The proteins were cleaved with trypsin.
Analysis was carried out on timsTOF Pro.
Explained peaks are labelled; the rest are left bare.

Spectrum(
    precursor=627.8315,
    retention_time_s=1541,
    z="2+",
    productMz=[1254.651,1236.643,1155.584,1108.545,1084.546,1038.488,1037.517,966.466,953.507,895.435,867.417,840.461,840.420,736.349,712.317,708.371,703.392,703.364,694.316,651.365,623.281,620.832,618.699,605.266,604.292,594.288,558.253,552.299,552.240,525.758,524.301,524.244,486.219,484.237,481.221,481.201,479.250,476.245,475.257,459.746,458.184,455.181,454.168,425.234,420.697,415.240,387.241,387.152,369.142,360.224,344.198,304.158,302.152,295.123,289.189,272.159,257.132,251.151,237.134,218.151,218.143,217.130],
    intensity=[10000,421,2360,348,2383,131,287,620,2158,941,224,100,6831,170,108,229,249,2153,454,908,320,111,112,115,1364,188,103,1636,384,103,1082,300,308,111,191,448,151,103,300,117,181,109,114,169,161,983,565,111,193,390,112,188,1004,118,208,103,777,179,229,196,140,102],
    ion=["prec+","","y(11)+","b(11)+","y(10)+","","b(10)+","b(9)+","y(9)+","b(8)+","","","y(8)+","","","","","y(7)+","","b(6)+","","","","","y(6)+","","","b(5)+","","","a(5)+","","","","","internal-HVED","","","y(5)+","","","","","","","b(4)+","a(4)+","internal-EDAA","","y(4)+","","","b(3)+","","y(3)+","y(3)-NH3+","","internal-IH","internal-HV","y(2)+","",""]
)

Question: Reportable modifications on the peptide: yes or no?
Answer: None.

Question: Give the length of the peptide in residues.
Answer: 12 residues in total.

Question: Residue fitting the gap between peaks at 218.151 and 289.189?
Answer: gap=71.038; residue=alanine (A); residue mass=71.037

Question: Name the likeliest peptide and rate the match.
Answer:
  VAMIHVEDAAAK (confidence 0.99)

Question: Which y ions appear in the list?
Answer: y2, y3, y4, y5, y6, y7, y8, y9, y10 and y11.

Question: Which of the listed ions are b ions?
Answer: b3, b4, b5, b6, b8, b9, b10 and b11.

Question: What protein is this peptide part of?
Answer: Ceramide reductase (cerR, A0A0H3C8X7), residues 183 to 194.

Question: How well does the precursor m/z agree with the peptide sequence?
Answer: We calculate m/z 627.8292, so the error is +3.7 ppm.